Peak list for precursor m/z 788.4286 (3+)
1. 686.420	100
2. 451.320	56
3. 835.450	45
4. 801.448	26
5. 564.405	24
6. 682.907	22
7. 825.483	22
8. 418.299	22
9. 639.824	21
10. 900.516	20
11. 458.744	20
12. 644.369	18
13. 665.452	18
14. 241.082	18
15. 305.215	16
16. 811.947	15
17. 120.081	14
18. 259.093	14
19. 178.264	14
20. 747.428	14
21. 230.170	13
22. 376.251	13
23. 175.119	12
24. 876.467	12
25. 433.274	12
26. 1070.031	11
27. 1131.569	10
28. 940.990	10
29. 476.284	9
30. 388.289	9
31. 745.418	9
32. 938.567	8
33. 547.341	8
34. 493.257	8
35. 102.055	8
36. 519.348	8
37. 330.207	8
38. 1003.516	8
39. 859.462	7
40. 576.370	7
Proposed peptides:
1) [TMTpro]-AGPNTNGSQFFIC[Carbamidomethyl]TIK[TMTpro] [0.99]
Elemental formula: C93[13C]14H169N23[15N]4O30S | Calculated monoisotopic mass: 2362.2600 Da | Share of listed intensity explained: 33% | Bond coverage: 12 of 15 | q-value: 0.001 | Organism: Mus musculus | Specificity: one end was not made by the enzyme | Residues the ladder does not order: P3-N4, G7-S8
Peak identities: 451.320 = y1; 564.405 = y2; 665.452 = y3; 825.483 = y4; 938.567 = y5; 376.251 = b1; 433.274 = b2; 644.369 = b4; 745.418 = b5; 859.462 = b6; 1003.516 = b8; 1131.569 = b9; 120.081 = F immonium; 305.215 = cleaved tag

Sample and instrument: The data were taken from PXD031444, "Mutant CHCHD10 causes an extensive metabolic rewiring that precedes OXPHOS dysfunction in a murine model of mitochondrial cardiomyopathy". Sampled organism(s): Mus musculus. Sample details: material: heart. Digestion was done with trypsin. Fragmentation: HCD; instrument: Orbitrap Fusion Lumos.